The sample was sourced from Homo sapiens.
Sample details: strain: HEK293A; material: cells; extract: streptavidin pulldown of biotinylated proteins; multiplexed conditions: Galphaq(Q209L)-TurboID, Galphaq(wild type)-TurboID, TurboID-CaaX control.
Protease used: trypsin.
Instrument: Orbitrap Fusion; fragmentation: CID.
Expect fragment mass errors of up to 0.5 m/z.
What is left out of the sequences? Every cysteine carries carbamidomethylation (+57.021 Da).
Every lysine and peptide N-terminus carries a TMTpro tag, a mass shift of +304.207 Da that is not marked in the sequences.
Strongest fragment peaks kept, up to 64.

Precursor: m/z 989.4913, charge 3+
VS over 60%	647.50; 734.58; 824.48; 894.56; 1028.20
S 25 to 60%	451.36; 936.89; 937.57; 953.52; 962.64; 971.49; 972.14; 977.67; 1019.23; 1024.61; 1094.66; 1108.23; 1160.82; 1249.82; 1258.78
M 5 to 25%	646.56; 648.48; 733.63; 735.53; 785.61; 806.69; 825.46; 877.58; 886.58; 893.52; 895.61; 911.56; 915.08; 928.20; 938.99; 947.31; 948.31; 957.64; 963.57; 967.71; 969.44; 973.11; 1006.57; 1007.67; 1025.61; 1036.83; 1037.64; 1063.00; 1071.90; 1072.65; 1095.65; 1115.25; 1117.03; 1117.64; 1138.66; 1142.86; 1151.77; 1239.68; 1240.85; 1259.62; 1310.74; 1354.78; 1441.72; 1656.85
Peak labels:
451.36	y1
647.50	y3
734.58	y4
894.56	y5
1007.67	y6
1094.66	y7
1310.74	y9
915.08	y14(2+)
972.14	y15(2+)
824.48	b5
911.56	b6
1024.61	b7
1138.66	b8
1239.68	b9
1354.78	b10
1441.72	b11
1656.85	b13
886.58	b14(2+)
936.89	b15(2+)
1117.03	b18(2+)
1160.82	b19(2+)
1258.78	b21(2+)
893.52	b6-H2O
1006.57	b7-H2O
928.20	b15-H2O(2+)
1028.20	b17-H2O(2+)
1108.23	b18-H2O(2+)
1151.77	b19-H2O(2+)
1249.82	b21-H2O(2+)
877.58	y5-NH3 or b14-H2O(2+)
648.48	y3 13C
735.53	y4 13C
825.46	b5 13C
895.61	y5 13C
1025.61	b7 13C
1095.65	y7 13C
1240.85	b9 13C
Suggested sequence: MSDSVSLNTDSSQDTSLCSPVK
Match probability: 0.99
Other contenders: -
Chemical formula: C109[13C]14H206N28[15N]4O47S2
Error: +0.5 ppm
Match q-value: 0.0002
Source protein: Erbin (ERBIN, Q96RT1)
Position in protein: 664-685
Observed mass: 2965.452 Da
Order not shown by the fragments: M1-V5, S12-Q13, P20-V21